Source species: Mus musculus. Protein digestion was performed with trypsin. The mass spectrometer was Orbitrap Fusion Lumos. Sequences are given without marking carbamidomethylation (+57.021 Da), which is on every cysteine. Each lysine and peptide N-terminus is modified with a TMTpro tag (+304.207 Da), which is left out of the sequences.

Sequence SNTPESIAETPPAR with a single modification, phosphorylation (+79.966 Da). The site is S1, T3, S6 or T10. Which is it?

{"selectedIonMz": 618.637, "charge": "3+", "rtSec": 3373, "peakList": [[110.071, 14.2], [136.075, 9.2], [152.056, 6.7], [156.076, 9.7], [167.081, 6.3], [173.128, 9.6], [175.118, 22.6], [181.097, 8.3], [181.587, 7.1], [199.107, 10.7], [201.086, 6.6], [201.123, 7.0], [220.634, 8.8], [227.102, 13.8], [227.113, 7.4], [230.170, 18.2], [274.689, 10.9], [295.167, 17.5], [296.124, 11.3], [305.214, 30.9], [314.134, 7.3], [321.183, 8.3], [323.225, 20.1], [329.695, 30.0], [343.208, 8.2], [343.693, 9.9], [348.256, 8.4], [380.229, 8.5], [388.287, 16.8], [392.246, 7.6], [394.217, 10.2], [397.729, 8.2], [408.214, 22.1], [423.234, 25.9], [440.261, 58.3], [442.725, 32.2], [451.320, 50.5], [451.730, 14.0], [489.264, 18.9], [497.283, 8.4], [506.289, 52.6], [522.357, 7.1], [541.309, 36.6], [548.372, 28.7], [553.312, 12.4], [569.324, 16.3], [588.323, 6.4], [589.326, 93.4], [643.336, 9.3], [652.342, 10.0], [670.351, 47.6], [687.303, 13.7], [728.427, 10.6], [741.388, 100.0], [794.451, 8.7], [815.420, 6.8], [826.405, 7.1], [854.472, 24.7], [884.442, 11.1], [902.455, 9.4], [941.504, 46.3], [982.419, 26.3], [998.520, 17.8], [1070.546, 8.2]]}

The modification lies on T3, hence SNT(ph)PESIAETPPAR. Take b1 at 392.246 and b2 at 506.289: this evidence fits T3 and not S1. Fits T3, not S6: b3 at 687.303, y9 at 941.504 and y10 at 1070.546. Localization to T3 is in line with y6 at 670.351, y7 at 741.388 and y9 at 941.504; localization to T10 is not.

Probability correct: 99%
Peak identities: 175.118 = y1 | 343.208 = y3 | 440.261 = y4 | 220.634 = y4²⁺ | 541.309 = y5 | 670.351 = y6 | 741.388 = y7 | 854.472 = y8 | 941.504 = y9 | 1070.546 = y10 | 392.246 = b1 | 506.289 = b2 | 687.303 = b3 | 423.234 = y4-NH3 | 652.342 = y6-H2O | 489.264 = b2-NH3 | 589.326 = b3-H3PO4 | 815.420 = b5-H3PO4 | 902.455 = b6-H3PO4 | 982.419 = b6-H2O | 173.128 = internal SI-CO | 181.097 = internal TP-H2O | 199.107 = internal TP | 201.086 = internal AE | 201.123 = internal SI | 227.102 = internal PE | 296.124 = internal PES-H2O | 314.134 = internal PES | 305.214 = tag ion